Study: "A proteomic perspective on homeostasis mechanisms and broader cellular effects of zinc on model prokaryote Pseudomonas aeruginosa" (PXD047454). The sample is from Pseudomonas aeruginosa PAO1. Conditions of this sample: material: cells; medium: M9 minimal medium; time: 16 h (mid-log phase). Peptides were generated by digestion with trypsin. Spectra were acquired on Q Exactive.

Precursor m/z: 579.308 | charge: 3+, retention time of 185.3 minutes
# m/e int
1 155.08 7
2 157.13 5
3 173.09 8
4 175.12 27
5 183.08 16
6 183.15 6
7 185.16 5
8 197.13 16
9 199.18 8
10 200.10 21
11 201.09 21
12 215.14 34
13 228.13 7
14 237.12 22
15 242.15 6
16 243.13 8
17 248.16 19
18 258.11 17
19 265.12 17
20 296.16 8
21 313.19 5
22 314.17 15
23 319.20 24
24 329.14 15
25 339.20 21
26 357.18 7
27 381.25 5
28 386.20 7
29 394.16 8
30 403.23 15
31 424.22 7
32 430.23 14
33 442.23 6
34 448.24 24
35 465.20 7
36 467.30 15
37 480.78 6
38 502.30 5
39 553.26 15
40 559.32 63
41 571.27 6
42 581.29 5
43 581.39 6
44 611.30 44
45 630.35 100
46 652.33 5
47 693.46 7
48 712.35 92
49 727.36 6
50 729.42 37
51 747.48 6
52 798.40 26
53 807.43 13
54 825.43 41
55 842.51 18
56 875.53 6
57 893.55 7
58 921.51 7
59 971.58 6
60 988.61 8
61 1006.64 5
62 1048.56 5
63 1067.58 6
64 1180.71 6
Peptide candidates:
- ELAQEVGALLTYEATK: 99%
Elemental formula: C77H126N18O27 | Calculated mass: 1734.9040 Da | Explained intensity: 45% | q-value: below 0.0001 | Source protein: Uracil phosphoribosyltransferase (upp, Q9HVE6) | Stretches of unproven order: E1-L2, V6-G7, T15-K16
Peak assignments: y2 = 248.16 | y3 = 319.20 | y4 = 448.24 | y5 = 611.30 | y6 = 712.35 | y7 = 825.43 | b2 = 243.13 | b3 = 314.17 | b4 = 442.23 | b5 = 571.27 | b7 = 727.36 | b8 = 798.40 | y4-H2O = 430.23 | y7-H2O = 807.43 | y10-H2O = 1048.56 | b3-H2O = 296.16 | b4-H2O = 424.22 | b5-H2O = 553.26 | b6-H2O = 652.33 | a2 = 215.14 | int(VGA) = 228.13 | int(GAL) = 242.15 | int(LAQ) = 313.19 | int(AQE) = 329.14 | int(QEV) = 357.18 | int(TYE) = 394.16 | int(TYEA) = 465.20
Apparently also in the isolation window: EALLKPLQLVAGVVER [z=3] - y1 = 175.12 | b2 = 201.09 | y3 = 403.23 | y4 = 502.30 | y5 = 559.32 | y6 = 630.35 | y7 = 729.42 | y8 = 842.51 | b8 = 893.55